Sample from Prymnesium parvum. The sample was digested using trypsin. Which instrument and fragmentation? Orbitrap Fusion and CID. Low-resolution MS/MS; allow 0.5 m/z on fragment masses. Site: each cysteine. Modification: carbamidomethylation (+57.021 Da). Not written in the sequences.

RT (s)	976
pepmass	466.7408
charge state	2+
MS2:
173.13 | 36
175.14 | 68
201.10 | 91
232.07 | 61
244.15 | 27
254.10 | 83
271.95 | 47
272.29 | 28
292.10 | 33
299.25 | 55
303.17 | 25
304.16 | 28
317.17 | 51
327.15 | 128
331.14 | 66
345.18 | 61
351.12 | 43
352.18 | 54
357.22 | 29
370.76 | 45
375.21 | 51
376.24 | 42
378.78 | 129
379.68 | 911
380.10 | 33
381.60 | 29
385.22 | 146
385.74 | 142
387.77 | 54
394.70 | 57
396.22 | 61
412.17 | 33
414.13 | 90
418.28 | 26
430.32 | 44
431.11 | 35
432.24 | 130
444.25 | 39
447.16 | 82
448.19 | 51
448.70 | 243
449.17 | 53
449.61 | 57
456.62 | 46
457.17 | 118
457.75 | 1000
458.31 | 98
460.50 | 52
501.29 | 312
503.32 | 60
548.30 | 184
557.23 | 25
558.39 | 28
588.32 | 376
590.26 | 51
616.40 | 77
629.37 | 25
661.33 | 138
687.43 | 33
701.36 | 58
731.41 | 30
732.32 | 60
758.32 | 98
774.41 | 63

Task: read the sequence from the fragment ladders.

The 2+ precursor at m/z 466.7408 corresponds to a neutral mass of 931.467 Da.

y series, read from the C-terminus, beginning at water plus a proton (19.018):
y1 175.14: +156.12 = R
y? 331.14: +156.00 = perhaps R, or G + V (order unknown)
y? 430.32: +99.18 = V
y? 501.29: +70.97 = A
y? 588.32: +87.03 = S
The gap from the last y ion to the whole peptide (MH+) is 344.15, which corresponds to an unresolved gap

b-ion series, N-terminus onward, starting at 1.007 (a proton):
b2 173.13: +172.12 = perhaps A + T, or D + G (order unknown)
b3 244.15: +71.02 = A
b5 432.24: +188.09 = perhaps G + M, or S + T (order unknown)
b6 503.32: +71.08 = A
b? 758.32: +255.00 = perhaps R + V (order unknown)
End of the b ladder to MH+ - H2O: 156.14 = R

The complement of y 588.32 lies 101.01 from b 244.15: T

These steps get as far as <172.12>ATSAV<156.00>R, leaving the gaps open.

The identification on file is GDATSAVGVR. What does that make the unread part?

- GD: calculated 172.048, observed 172.12
- GV: calculated 156.090, observed 156.00
Its calculated mass is 931.472 Da, and the precursor gives 931.467.

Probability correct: 0.95
Fragment annotation:
y1+	175.14
y3+	331.14
y4+	430.32
y5+	501.29
y6+	588.32
b2+	173.13
b3+	244.15
b5+	432.24
b6+	503.32
b9+	758.32
b4-H2O+	327.15
b5-H2O+	414.13
a4+	317.17
parent-H2O++	457.75